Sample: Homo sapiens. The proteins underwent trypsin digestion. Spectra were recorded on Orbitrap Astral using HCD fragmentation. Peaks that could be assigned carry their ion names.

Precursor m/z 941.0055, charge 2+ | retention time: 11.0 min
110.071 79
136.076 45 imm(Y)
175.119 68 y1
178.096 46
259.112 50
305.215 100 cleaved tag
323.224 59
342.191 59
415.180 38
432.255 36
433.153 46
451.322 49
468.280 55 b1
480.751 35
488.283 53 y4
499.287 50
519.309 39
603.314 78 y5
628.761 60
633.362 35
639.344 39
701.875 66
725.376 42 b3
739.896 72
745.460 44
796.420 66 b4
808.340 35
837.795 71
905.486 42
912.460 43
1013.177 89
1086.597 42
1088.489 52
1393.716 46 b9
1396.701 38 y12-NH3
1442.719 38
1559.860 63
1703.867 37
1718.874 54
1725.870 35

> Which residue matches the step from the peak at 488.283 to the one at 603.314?
Here the gap is 115.031, a match for aspartate (D) with its residue mass of 115.027.

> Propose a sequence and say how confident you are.
(tmtpro)-YQEAIQQLDAELR
Reliability: near certain
Also possible: -

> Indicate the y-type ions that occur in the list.
y1, y4 and y5.

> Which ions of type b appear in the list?
b1, b3, b4 and b9.

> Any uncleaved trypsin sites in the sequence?
No site was missed.